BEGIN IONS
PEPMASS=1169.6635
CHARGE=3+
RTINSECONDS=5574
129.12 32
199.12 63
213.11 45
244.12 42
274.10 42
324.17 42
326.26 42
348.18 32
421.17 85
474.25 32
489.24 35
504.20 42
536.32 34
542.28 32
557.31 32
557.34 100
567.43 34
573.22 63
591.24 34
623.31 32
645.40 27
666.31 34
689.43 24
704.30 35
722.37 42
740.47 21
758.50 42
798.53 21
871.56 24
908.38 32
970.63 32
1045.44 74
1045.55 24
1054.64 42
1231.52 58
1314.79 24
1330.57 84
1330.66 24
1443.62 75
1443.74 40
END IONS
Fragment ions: [(557.34, "y5"), (798.53, "y7"), (1054.64, "y10"), (1314.79, "y12"), (908.38, "b8"), (1045.44, "b9"), (1231.52, "b10"), (1330.57, "b11"), (1443.74, "b12"), (722.37, "b12(2+)"), (704.30, "b7-H2O")]
Assignment: (ac)-MGGFTSVWHWVIVLLVIVLLFGAKKIPELAK (high, 90%)
Elemental formula: C173H272N38O37S; Calculated monoisotopic mass: 3506.0291 Da; Precursor error: -17.2 ppm; Share of listed intensity explained: 33%; Bond coverage: 9 of 30; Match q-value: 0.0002; Protein: Sec-independent protein translocase protein TatA (tatA, A0A1Q9JBH0); Location: 1-31; Measured neutral mass: 3505.969 Da

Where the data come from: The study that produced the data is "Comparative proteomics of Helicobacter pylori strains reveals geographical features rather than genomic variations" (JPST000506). Conditions of this sample: organism: Helicobacter pylori. Proteolysis was carried out with trypsin.